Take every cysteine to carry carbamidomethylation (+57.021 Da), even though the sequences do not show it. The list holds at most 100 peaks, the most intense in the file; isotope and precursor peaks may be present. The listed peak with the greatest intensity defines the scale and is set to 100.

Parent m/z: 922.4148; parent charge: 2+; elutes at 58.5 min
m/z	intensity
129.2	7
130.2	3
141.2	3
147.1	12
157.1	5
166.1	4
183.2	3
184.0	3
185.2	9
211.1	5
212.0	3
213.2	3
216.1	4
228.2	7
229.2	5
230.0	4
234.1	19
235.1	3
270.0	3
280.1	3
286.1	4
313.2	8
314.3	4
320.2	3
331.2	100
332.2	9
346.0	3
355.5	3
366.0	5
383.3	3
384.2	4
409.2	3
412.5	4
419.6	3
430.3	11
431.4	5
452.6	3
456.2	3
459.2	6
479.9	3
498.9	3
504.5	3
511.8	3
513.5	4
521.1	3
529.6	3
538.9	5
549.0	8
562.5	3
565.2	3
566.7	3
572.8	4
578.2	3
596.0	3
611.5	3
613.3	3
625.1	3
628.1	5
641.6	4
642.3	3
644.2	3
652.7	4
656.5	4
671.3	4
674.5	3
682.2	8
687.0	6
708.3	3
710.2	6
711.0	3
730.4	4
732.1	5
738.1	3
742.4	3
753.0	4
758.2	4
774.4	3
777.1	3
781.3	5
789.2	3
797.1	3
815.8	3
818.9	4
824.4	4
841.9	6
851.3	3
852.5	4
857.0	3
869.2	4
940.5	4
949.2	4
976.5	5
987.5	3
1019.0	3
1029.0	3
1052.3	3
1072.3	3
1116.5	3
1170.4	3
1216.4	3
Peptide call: INNGNDNDNDNDVVPSK (near certain)
Modified residues: none; Precursor error: +9.2 ppm; Protein match: AP-1-like transcription factor YAP1 (YAP1, P19880); Location: 575-591; Taxon: Saccharomyces cerevisiae; Residues the ladder does not order: I1-N2, N3-N7, N9-V13
Peak labels:
147.1: y(1)
211.1: b(2)-NH3
216.1: y(2)-H2O
228.2: b(2)
234.1: y(2)
313.2: y(3)-H2O
331.2: y(3)
430.3: y(4)
742.4: b(7)
987.5: y(9)

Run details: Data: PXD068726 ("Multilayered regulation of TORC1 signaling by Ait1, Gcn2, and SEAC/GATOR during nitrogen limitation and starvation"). The sample was obtained from Saccharomyces cerevisiae. Enzyme used for proteolysis: trypsin. The measurements were made on Orbitrap Fusion Lumos. Fragment masses are of low resolution, good to about 0.5 m/z.